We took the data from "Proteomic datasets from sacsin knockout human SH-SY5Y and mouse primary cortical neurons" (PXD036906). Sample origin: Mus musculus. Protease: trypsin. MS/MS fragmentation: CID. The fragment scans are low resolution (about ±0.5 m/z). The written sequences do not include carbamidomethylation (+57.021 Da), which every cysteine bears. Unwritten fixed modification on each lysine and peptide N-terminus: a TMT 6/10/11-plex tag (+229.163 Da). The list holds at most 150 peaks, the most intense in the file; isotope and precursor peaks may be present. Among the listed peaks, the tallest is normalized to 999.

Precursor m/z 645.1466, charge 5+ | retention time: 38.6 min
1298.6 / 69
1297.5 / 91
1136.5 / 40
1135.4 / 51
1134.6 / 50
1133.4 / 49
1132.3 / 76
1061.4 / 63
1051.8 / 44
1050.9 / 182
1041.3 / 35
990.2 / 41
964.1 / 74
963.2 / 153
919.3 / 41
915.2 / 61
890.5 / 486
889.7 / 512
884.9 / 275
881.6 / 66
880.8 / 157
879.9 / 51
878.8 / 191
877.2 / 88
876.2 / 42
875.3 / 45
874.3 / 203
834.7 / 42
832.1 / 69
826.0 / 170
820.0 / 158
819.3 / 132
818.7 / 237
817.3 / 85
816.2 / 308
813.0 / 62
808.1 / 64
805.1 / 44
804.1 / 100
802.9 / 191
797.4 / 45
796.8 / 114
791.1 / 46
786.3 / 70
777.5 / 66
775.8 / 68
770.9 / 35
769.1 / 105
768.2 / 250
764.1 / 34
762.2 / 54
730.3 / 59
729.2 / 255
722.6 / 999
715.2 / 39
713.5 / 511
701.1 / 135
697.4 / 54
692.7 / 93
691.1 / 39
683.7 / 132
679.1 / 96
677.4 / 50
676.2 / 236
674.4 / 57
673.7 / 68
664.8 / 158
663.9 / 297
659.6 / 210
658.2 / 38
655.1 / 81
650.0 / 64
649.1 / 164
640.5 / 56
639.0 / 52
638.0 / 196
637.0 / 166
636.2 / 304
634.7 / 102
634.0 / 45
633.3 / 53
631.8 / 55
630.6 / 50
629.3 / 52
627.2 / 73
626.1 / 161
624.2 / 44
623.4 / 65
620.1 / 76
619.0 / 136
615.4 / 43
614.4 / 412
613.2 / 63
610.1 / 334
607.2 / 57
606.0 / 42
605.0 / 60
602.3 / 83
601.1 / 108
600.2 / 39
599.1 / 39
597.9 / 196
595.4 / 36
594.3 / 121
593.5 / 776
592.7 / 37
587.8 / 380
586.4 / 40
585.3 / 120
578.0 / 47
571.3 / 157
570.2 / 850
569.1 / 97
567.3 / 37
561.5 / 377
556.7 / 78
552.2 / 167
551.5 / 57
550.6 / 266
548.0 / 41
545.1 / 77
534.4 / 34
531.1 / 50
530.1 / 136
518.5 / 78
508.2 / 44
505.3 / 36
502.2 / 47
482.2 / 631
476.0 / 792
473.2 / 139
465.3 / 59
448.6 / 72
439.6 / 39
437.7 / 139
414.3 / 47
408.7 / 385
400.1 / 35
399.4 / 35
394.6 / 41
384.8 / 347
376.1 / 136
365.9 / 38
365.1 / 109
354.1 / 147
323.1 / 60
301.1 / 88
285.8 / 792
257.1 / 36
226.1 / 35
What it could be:
#1 GSGVAQSPQQQPQQQPPQPQQPTPPK	0.99
PTMs: only the fixed ones | Theoretical neutral mass: 3220.6995 Da | Mass error: -0.9 ppm | Protein: Phosphofurin acidic cluster sorting protein 1 (Pacs1, Q8K212) | Species: Mus musculus | Measured neutral mass: 3220.697 Da | Order not shown by the fragments: G1-V4, P8-Q9, P12-Q14, P16-Q18, P19-Q21, P22-T23
Explained peaks: 376.1: y1; 473.2: y2; 570.2: y3; 285.8: y3++; 768.2: y5; 384.8: y5++; 722.6: y11++; 963.2: y15++; 530.1: b4; 601.1: b5; 729.2: b6; 816.2: b7; 408.7: b7++; 1041.3: b9; 1297.5: b11; 826.0: b14++; 889.7: b15++; 1050.9: b18++; 552.2: y3-H2O; 880.8: b15-H2O++; 531.1: b4 M+1; 571.3: y3 M+1; 730.3: b6 M+1; 769.1: y5 M+1; 817.3: b7 M+1; 1298.6: b11 M+1